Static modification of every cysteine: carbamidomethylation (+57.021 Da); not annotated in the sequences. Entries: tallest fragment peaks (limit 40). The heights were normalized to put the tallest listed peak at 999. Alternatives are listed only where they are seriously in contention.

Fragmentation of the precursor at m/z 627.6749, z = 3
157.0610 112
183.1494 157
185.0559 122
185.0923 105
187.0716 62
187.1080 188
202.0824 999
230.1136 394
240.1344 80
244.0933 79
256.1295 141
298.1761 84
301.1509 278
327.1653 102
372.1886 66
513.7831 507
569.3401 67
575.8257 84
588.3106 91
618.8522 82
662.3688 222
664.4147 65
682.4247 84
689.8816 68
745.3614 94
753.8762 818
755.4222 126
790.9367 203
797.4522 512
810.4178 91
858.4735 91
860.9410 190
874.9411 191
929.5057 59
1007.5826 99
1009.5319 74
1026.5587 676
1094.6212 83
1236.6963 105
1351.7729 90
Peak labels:
b(2)-NH3 185.06
internal SP 185.09
internal SV 187.11
b(2) 202.08
y(2) 230.11
internal SPI 298.18
b(3) 301.15
b(4) 372.19
y(10)++ 513.78
internal PAGSKK 569.34
y(12)++ 618.85
y(13)++ 662.37
y(15)++ 755.42
y(16)++ 790.94
y(8) 858.47
y(9) 929.51
y(10)-NH3 1009.53
y(10) 1026.56
y(12) 1236.70
Sequences that fit:
#1 SNVASVSPIPAGSKKIDPN, 99%
Explained intensity: 57%; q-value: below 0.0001; Protein match: Cytoplasmic dynein 1 light intermediate chain 1 (Dync1li1, Q8R1Q8); Stretches of unproven order: S1-N2, S5-V6, P8-I9, G12-D17, P18-N19

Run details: Keep in mind that nobody digested this sample with a protease before measuring it. Data acquired on Q Exactive.